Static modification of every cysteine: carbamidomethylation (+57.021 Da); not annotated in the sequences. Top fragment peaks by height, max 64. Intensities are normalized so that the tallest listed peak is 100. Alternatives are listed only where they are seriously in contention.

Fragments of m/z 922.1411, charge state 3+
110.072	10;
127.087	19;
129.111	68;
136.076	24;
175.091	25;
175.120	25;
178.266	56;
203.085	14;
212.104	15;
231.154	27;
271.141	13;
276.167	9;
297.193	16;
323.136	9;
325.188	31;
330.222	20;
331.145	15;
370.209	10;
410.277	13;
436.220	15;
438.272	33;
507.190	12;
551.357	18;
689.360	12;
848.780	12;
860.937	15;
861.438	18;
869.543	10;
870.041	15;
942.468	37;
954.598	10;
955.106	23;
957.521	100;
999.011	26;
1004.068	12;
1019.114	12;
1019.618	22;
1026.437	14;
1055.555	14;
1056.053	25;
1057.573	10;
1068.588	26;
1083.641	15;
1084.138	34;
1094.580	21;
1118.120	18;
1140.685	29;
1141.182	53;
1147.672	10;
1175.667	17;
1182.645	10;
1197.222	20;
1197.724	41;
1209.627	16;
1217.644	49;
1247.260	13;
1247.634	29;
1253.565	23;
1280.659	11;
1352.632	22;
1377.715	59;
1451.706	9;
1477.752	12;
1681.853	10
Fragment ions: y(1) at 175.120; y(8) at 957.521; y(9) at 1094.580; y(10) at 1280.659; y(11) at 1377.715; y(11)^2+ at 689.360; y(14)^2+ at 860.937; y(15)^2+ at 942.468; y(16)^2+ at 999.011; y(17)^2+ at 1055.555; y(21)^2+ at 1217.644; b(2) at 203.085; b(3) at 331.145; a(2) at 175.091; internal PGG at 212.104; internal PGGL at 325.188; internal PGGLL at 438.272; internal PGGLLI at 551.357; imm. H at 110.072; imm. Y at 136.076; y(14)^2+ isotope at 861.438; y(17)^2+ isotope at 1056.053
ID: AMQPGGLLIYTNQPWHPQLEMIAR
Confidence: probable
Molecular formula: C125H194N34O33S2
Calculated monoisotopic mass: 2763.3989 Da
Precursor mass error: +0.9 ppm
Matched intensity: 42%
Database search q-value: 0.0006
Taxon: Rhizobium etli

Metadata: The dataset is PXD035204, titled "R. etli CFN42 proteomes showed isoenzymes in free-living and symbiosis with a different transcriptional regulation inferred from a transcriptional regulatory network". Species sampled: Rhizobium etli CFN 42. Sample conditions: strain: CFN42; material: free-living cells; setting: free-living culture; time: 6 h growth; medium: minimal medium with ammonium chloride and succinate. The proteins underwent trypsin digestion. Acquisition details: instrument LTQ, fragmentation HCD.